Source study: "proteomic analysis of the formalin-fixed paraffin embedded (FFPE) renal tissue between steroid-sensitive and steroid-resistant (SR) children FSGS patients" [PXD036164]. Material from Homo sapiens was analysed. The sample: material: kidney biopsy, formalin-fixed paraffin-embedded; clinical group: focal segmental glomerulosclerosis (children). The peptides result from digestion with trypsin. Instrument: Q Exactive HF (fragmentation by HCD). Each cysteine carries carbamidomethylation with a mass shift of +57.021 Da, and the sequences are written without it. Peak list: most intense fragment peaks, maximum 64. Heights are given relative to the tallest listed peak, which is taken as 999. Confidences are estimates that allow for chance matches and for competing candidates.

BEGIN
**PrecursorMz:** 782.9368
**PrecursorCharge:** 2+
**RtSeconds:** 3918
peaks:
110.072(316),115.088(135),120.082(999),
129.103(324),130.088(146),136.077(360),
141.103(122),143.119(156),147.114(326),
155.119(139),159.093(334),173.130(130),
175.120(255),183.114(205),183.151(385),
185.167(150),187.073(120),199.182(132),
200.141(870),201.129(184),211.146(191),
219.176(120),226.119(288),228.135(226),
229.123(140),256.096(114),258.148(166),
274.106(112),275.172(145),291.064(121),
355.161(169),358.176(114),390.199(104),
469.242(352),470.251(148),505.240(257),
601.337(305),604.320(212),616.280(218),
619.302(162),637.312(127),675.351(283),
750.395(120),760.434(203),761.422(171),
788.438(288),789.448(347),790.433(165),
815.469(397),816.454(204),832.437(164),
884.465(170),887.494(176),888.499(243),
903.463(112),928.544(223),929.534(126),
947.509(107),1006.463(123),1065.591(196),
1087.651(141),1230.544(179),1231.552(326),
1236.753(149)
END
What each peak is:
m/z 175.120: y(1)+
m/z 601.337: y(5)+
m/z 815.469: y(7)+
m/z 928.544: y(8)+
m/z 1065.591: y(9)+
m/z 637.312: b(5)+
m/z 750.395: b(6)+
m/z 619.302: b(5)-H2O+
m/z 110.072: immonium H
m/z 159.093: immonium W
Candidates: {"[+27.9949]-IAWTHITIPESLR": "40%", "other": "60%"}
Neutral mass: 1563.859 Da